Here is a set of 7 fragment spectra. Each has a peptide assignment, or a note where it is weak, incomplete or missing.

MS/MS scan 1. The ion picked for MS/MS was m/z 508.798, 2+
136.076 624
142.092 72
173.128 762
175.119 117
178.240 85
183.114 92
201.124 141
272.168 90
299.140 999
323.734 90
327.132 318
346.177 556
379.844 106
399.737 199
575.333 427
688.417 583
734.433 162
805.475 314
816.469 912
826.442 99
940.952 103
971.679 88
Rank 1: SLQLWLTR
Estimated confidence: 85%
Next best: something unlisted - 15%
Identified fragments: a2 173.128; y1 175.119; b2-H2O 183.114; b2 201.124; y6-H2O^2 399.737; y4 575.333; y5 688.417; y6 816.469

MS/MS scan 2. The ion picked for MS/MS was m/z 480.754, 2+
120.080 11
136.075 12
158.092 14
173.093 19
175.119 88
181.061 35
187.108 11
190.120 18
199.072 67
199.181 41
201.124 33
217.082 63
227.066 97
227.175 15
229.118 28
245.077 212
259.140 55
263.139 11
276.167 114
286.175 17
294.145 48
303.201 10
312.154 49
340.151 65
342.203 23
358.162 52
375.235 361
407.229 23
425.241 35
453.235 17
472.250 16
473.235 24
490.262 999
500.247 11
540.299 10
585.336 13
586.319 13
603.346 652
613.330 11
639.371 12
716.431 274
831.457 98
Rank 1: EDLLDVTR
Estimated confidence: 99%
Identified fragments: y1-NH3 158.092; y1 175.119; int LL-CO 199.181; int VT 201.124; a2 217.082; b2-H2O 227.066; int LL 227.175; int DL 229.118; b2 245.077; y2-NH3 259.140; y2 276.167; b3-H2O 340.151; int DLL 342.203; b3 358.162; y3 375.235; y7-H2O^2 407.229; b4-H2O 453.235; y4-H2O 472.250; y4-NH3 473.235; y4 490.262; y5-H2O 585.336; y5-NH3 586.319; y5 603.346; y6 716.431; y7 831.457

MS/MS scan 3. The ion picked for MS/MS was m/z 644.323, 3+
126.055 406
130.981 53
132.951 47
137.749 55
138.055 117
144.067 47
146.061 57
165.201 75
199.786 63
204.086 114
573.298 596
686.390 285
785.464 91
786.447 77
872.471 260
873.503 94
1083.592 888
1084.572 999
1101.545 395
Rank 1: no reliable match

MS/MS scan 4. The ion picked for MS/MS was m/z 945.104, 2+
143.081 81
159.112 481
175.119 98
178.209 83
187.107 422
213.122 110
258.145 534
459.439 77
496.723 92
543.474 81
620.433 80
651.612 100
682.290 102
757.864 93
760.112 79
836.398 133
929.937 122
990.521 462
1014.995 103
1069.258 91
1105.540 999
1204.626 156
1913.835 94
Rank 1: unknown

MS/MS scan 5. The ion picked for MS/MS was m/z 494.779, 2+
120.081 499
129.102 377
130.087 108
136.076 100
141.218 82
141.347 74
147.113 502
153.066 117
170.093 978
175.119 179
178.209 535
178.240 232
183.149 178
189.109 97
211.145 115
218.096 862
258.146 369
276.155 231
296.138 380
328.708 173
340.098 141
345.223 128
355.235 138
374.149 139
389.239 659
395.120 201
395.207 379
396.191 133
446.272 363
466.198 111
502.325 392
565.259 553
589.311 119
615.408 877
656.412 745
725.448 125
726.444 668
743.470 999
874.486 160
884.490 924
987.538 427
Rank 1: NMQLILEK
Estimated confidence: 98%
Identified fragments: y1-H2O 129.102; y1-NH3 130.087; y1 147.113; a2 218.096; y2-H2O 258.146; y2 276.155; int QLI 355.235; b3 374.149; y3 389.239; y4 502.325; y5 615.408; y6-H2O 725.448; y6-NH3 726.444; y6 743.470

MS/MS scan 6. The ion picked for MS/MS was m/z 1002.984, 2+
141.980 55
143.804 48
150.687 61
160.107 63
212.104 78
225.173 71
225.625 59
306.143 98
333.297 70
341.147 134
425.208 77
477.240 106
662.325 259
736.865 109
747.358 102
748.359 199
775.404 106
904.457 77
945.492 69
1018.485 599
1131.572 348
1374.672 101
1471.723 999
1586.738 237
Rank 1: DMIQEHKNAYLQSWNK
Estimated confidence: 60%
Next best: something unlisted - 40%
Identified fragments: y5 662.325; y6 775.404; b12 1471.723

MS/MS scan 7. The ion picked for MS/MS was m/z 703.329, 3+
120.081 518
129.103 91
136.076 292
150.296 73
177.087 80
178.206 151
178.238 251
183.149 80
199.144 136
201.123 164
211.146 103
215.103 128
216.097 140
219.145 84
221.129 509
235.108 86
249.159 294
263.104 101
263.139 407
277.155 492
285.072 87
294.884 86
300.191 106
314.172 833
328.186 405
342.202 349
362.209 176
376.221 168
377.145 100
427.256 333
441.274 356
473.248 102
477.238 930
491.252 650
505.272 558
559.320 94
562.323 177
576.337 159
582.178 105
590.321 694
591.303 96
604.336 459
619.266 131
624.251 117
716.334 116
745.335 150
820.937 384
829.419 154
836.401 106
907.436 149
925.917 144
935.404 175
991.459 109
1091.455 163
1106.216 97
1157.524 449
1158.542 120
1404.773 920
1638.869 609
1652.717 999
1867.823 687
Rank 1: none found

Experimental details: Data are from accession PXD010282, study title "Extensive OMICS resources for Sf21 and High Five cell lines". Organisms in this study: Spodoptera frugiperda and Trichoplusia ni. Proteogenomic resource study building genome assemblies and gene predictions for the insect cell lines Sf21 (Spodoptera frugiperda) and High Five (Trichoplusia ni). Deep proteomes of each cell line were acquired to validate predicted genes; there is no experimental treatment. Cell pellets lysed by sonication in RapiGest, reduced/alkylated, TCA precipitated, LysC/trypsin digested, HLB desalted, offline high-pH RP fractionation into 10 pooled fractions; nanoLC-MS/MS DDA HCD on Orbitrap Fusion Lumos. The proteins were cleaved with trypsin. These are deconvoluted peaks, so an ion of higher charge, the precursor included, can appear at its 1+ m/z.